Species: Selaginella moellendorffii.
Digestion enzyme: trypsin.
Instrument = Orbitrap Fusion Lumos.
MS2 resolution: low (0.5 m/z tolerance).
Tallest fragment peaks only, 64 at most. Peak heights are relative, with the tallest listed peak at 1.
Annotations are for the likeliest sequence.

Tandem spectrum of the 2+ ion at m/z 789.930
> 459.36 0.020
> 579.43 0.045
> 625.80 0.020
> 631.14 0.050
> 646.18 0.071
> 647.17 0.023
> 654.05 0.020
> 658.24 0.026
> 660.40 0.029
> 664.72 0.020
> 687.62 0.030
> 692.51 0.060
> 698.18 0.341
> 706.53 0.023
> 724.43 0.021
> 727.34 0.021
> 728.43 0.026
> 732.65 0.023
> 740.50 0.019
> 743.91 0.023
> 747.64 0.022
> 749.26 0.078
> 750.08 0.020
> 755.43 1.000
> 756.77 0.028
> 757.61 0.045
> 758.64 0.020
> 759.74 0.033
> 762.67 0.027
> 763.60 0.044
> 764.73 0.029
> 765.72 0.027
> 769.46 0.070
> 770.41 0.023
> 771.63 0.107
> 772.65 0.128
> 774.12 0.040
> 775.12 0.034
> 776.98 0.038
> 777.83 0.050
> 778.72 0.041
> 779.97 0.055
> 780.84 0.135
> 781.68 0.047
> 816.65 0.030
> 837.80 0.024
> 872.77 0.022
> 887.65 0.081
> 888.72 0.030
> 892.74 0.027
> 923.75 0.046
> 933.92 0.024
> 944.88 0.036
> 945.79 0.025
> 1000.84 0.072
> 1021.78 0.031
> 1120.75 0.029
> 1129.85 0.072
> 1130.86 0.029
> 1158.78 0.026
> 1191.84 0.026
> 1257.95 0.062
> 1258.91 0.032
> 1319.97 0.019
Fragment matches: 459.36 [y4], 687.62 [y6], 816.65 [y7], 887.65 [y8], 1129.85 [y10], 698.18 [y12++], 579.43 [b5], 692.51 [b6], 763.60 [b7], 892.74 [b8], 1021.78 [b9], 1120.75 [b10], 1191.84 [b11], 1319.97 [b12], 780.84 [p-H2O++], 888.72 [y8 iso1], 1130.86 [y10 iso1]
Proposed peptide: AIHQEIAEEVAQLK
How sure: confident
Alternatives: n/a
PTMs: none
Calculated mass: 1577.8413 Da
Backbone bonds with an ion: 10 of 13
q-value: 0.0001
Neutral mass: 1577.845 Da